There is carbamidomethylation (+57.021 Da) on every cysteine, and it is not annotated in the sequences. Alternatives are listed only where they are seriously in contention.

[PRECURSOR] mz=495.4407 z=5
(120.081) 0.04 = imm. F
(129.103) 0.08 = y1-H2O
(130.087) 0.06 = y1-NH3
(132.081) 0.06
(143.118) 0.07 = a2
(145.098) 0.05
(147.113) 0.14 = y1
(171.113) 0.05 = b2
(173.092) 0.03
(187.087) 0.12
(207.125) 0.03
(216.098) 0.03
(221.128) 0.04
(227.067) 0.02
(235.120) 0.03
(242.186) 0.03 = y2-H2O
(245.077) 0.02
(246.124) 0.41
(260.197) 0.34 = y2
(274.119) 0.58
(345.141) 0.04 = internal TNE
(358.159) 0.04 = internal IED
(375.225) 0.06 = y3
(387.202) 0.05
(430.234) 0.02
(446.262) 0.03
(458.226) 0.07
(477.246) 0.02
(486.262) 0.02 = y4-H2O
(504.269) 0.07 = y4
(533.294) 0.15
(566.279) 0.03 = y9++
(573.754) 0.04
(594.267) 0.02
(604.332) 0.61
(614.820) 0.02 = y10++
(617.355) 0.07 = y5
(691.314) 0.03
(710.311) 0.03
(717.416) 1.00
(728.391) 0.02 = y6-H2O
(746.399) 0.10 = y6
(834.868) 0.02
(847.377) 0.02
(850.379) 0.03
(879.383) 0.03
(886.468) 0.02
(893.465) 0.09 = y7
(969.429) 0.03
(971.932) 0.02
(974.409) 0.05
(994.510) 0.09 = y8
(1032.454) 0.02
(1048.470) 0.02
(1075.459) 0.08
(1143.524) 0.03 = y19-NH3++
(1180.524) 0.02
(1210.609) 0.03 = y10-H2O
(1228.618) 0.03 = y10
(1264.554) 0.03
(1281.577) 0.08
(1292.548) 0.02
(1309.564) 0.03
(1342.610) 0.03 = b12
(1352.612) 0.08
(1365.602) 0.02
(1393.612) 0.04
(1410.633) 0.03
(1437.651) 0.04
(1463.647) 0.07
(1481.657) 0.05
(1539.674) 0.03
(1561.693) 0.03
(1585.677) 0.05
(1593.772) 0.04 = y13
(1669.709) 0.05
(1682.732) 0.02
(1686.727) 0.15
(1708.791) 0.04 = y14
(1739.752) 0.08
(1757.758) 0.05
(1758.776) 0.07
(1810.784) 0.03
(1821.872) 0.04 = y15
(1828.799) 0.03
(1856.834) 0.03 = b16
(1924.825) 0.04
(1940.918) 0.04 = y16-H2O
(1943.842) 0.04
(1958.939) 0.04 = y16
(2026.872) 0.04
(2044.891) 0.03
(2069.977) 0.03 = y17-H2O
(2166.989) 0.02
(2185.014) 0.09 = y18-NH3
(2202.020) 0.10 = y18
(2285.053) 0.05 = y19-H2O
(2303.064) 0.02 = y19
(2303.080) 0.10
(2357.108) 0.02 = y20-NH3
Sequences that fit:
* VATNEHLDHNNPHTFEIEDLK [0.99]
Modified residues: none; Monoisotopic mass: 2472.1670 Da; Intensity explained: 29%; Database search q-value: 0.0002; Order not shown by the fragments: V1-A2, N4-E5, H9-N11

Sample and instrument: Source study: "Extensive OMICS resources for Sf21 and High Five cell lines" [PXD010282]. Organisms in this study: Spodoptera frugiperda and Trichoplusia ni. Proteolysis: trypsin. The peak lists were processed by MaxQuant, which moves fragments of known charge to their 1+ m/z.